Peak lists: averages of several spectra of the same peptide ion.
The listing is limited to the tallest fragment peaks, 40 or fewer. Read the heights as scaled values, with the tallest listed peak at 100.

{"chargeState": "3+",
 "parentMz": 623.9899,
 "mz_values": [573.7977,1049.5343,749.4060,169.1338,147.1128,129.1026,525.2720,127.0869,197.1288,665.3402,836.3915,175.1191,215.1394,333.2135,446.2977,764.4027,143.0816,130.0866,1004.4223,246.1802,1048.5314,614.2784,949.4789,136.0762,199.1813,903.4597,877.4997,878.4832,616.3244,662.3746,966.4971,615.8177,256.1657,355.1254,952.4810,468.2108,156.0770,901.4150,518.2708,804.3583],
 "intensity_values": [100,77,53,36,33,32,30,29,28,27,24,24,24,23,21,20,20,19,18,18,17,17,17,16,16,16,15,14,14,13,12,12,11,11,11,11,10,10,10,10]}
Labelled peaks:
  147.1128 y1+ +K
  246.1802 y2+ +V
  333.2135 y3+ +S
  446.2977 y4+ +I
  662.3746 y6+ +TD
  749.4060 y7+ +S
  143.0816 b2+ +AA
  256.1657 b3+ +L
  836.3915 b8+
  949.4789 b9+ +I
  129.1026 y1-H2O+
  130.0866 y1-NH3+
  215.1394 y4-NH3++
Proposed peptides:
  AALVDHDNIK(co2)STDISVK | confident
Mods: carboxylation on K10; Chemical formula: C79H132N22O30; Cleavages seen: 10 of 16; Taxon: Escherichia coli; Order not shown by the fragments: V4-N8, T12-D13

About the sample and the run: The biological source of the sample is Escherichia coli. The method of fragmentation was HCD.